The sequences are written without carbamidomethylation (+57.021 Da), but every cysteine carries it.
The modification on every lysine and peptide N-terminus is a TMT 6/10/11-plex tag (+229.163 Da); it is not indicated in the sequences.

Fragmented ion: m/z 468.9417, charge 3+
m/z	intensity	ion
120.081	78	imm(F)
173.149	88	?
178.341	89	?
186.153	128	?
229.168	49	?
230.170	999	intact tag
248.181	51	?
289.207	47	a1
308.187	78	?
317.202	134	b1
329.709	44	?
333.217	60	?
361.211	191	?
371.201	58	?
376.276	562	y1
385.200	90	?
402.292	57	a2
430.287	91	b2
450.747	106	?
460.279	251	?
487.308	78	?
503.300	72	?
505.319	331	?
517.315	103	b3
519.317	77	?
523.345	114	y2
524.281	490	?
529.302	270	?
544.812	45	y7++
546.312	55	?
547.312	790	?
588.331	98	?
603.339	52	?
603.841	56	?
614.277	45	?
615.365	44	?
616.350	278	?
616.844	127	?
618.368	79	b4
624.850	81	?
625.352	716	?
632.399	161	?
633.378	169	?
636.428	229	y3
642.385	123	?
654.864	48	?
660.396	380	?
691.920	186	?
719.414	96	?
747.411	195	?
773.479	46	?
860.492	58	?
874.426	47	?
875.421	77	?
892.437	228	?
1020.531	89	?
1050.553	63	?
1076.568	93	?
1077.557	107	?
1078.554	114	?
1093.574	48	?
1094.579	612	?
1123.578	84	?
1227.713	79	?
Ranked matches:
1. SLSTELFK, carrying a sodium ion in place of a proton (+21.982 Da) at an undetermined site (tentative, 40%)

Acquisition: The sample material stems from Homo sapiens. The sample: material: lower extremity artery. The proteins had been digested by trypsin. Instrument: TripleTOF 5600 (fragmentation by HCD).